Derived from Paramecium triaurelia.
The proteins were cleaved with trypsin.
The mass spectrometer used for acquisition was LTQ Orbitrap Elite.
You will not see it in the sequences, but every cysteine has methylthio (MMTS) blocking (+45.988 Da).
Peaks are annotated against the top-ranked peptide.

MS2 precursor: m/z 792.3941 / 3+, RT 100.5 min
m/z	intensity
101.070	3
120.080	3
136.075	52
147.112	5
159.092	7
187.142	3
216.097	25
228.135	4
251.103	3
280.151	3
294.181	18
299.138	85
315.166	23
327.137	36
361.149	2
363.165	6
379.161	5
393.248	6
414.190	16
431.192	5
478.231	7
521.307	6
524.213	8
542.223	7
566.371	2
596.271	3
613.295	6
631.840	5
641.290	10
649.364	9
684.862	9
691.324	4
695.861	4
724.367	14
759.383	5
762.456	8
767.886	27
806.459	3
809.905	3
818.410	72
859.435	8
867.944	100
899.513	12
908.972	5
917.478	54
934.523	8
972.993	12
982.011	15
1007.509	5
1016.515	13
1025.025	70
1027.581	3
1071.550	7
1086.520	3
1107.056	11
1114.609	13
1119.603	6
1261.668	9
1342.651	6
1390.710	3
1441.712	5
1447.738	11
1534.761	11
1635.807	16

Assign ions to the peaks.
ion	m/z
y1 +K	147.112
y2 +F	294.181
y3 +V	393.248
y4 +Q	521.307
y5 +Q	649.364
y6 +L	762.456
y7 +H	899.513
y8 +Q	1027.581
y9 +S	1114.609
y10 +F	1261.668
y11 +E	1390.710
y11^2	695.861
y12 +G	1447.738
y12^2	724.367
y13 +S	1534.761
y13^2	767.886
y14 +T	1635.807
y14^2	818.410
y15^2 +V	867.944
y16^2 +V	917.478
y18^2 +SQ	1025.025
b2 +YY	327.137
b4 +SQ	542.223
b5 +V	641.290
y13-NH3^2	759.383
y14-NH3^2	809.905
y15-NH3^2	859.435
y16-NH3^2	908.972
y17-NH3^2	972.993
y18-NH3^2	1016.515
b4-H2O	524.213
a2	299.138
a5	613.295
int. SQ	216.097
int. QV	228.135
int. YS	251.103
int. SQV	315.166
int. YSQ-H2O	361.149
int. FSQ	363.165
int. YSQ	379.161
int. YSQV	478.231
Imm-Q	101.070
Imm-F	120.080
Imm-Y	136.075

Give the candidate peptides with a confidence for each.
  YYSQVVTSGEFSQHLQQVFK (prob. 99%)

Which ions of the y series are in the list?
y1, y2, y3, y4, y5, y6, y7, y8, y9, y10, y11, y12, y13, y14, y15, y16 and y18.

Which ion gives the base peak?
The ion observed at m/z 867.944 is y15^2. It represents the last 15 residues (VTSGEFSQHLQQVFK), charge 2+.

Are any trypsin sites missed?
Missed sites: 0.

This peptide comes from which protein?
Uncharacterized protein (POCTA_138.1.T0710179, A0A8S1VPL6, Paramecium octaurelia), residues 566 to 585; it is shared, with other genes numbering 2.